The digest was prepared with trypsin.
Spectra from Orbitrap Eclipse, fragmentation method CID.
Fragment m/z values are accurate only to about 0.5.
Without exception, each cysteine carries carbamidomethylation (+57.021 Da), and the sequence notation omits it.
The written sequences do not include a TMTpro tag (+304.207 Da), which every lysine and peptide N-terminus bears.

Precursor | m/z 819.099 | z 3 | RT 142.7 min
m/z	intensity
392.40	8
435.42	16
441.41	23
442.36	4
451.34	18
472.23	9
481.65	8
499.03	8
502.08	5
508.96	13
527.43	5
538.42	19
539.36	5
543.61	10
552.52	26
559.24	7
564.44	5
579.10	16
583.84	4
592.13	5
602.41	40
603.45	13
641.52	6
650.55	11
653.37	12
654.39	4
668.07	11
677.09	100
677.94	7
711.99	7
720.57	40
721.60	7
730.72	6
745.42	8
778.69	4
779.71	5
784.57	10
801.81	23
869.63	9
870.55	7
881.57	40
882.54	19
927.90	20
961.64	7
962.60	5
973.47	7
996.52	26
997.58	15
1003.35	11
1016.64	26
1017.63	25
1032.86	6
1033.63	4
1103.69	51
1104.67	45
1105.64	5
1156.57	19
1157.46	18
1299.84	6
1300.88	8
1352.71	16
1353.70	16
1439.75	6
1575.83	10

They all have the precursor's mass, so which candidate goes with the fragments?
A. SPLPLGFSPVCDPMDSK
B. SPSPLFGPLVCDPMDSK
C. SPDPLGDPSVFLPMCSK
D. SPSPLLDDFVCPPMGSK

Choice A, SPLPLGFSPVCDPMDSK. Compare the matched b and y ions: 22 for A, 13 for B, 4 for C and 6 for D.

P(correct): 99%
Fragment assignments: 451.34 (y_1); 538.42 (y_2); 653.37 (y_3); 881.57 (y_5); 441.41 (y_5^2); 996.52 (y_6); 499.03 (y_6^2); 1156.57 (y_7); 579.10 (y_7^2); 1352.71 (y_9); 677.09 (y_9^2); 1439.75 (y_10); 720.57 (y_10^2); 927.90 (y_14^2); 1032.86 (y_16^2); 392.40 (b_1); 602.41 (b_3); 869.63 (b_6); 435.42 (b_6^2); 1016.64 (b_7); 508.96 (b_7^2); 1103.69 (b_8); 552.52 (b_8^2); 1299.84 (b_10); 650.55 (b_10^2); 730.72 (b_11^2); 1003.35 (b_16^2); 668.07 (y_9-H2O^2); 543.61 (b_8-H2O^2); 641.52 (b_10-H2O^2); 784.57 (y_4 or a_5); 539.36 (y_2 M+1); 603.45 (b_3 M+1); 654.39 (y_3 M+1); 870.55 (b_6 M+1); 882.54 (y_5 M+1); 997.58 (y_6 M+1); 1104.67 (b_8 M+1); 1353.70 (y_9 M+1)